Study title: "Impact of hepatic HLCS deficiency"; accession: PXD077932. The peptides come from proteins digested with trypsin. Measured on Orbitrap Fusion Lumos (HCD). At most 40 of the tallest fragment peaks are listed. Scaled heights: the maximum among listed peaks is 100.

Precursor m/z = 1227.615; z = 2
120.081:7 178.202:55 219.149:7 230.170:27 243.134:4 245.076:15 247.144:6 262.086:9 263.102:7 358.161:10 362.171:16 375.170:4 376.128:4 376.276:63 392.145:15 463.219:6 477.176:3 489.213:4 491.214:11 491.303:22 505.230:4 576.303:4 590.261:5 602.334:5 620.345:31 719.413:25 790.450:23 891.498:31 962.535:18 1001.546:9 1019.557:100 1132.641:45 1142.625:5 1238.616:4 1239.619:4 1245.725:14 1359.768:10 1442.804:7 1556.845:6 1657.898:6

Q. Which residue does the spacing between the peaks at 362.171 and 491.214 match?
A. The distance between the peaks is 129.043, which fits the residue mass of glutamate (E), 129.043.

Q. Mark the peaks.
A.
y1	376.276
y2	491.303
y3	620.345
y4	719.413
y5	790.450
y6	891.498
y7	962.535
y8	1019.557
y9	1132.641
y10	1245.725
y11	1359.768
b2	247.144
b3	362.171
b4	491.214
y3-H2O	602.334
y8-H2O	1001.546
y12-CH4SO	1442.804
y13-CH4SO	1556.845
y14-CH4SO	1657.898
a2	219.149
a4	463.219
internal EI	243.134
internal DE	245.076
internal NM(ox)	262.086
internal FD	263.102
internal DEI	358.161
internal M(ox)NL	375.170
internal NM(ox)N	376.128
internal FDE	392.145
internal TNM(ox)N	477.176
internal NM(ox)NL	489.213
internal FDEI	505.230
imm F	120.081
tag ion	230.170

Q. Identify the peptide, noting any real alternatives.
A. VFDEIETNM(ox)NLIGATAVEDK(tmt), confident, 99%

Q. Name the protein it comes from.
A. Phospholipid-transporting ATPase 11C (Atp11c, Q9QZW0), residues 632 to 651.

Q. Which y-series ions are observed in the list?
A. y1, y2, y3, y4, y5, y6, y7, y8, y9, y10 and y11.

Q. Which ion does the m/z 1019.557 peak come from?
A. m/z 1019.557 is identified as y8, representing the last 8 residues (GATAVEDK), charge 1+.

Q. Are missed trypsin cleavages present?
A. Missed cleavages: none.